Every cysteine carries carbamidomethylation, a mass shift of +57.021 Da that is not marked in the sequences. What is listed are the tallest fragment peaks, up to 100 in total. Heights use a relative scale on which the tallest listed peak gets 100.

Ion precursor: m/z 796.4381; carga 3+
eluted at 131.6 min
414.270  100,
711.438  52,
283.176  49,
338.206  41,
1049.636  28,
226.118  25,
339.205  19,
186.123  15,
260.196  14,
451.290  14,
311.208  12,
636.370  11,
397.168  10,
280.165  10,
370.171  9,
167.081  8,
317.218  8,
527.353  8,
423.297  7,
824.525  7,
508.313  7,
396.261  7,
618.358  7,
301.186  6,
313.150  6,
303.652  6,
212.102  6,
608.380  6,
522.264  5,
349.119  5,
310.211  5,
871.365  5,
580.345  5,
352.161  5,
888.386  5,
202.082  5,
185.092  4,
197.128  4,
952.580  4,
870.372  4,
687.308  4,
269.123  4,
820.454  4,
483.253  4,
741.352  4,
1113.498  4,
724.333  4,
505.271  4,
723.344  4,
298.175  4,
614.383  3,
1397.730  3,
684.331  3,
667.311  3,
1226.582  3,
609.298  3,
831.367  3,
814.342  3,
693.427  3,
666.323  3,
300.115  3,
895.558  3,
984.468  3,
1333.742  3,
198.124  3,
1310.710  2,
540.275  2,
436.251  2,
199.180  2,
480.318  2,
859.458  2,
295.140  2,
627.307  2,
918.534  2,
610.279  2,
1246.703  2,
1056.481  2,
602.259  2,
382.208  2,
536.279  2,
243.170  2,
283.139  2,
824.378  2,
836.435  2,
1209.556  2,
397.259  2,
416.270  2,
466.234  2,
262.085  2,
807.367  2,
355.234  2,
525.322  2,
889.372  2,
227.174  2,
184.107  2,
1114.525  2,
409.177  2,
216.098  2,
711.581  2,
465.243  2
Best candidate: [-17.0265]-QILLGPNTGLSGGM[+15.9949]PGALPSLPGKI (99%)
Modified residues: cyclisation to pyroglutamate on the N-terminus and oxidation on M14
Theoretical neutral mass: 2386.2930 Da
Error: -0.2 ppm
Matched intensity: 72%
Bond coverage: 16 of 24
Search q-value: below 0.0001
Protein: Mitochondrial import receptor subunit TOM22 homolog (TOMM22, Q9NS69)
Position in protein: 118-142
Organism: Homo sapiens
Precursor neutral mass: 2386.292 Da
Peaks accounted for: y2 (260.196), y3 (317.218), y4 (414.270), y5 (527.353), y6 (614.383), y7 (711.438), y8 (824.525), y9 (895.558), y10 (952.580), y11 (1049.636), y11++ (525.322), y14 (1310.710), y15 (1397.730), b3 (338.206), b4 (451.290), b5 (508.313), b8 (820.454), y2-NH3 (243.170), y4-H2O (396.261), y7-H2O (693.427), y15-CH4SO (1333.742), b9-H2O (859.458), a2 (197.128), a3 (310.211), a4 (423.297), a5 (480.318), PS-H2O internal (167.081), PN-CO internal (184.107), PS internal (185.092), GK internal (186.123), IL-CO internal (199.180), SGG internal (202.082), PN internal (212.102), NT internal (216.098), PGA internal (226.118), IL internal (227.174), GGM[+15.9949] internal (262.085), GPN internal (269.123), LPS-H2O internal (280.165), PGK internal (283.176), PNT-H2O internal (295.140), LPS internal (298.175), PNT internal (313.150), SGGM[+15.9949] internal (349.119), GPNT internal (370.171), LGPN internal (382.208), PGALP internal (436.251), PNTGL internal (483.253), PSLPGK internal (580.345)

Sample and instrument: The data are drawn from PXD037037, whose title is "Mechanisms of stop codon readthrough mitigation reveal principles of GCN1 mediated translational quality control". Organisms in this study: Caenorhabditis elegans and Homo sapiens. The protein sample was treated with trypsin for digestion. Instrument and fragmentation method: Q Exactive HF, HCD.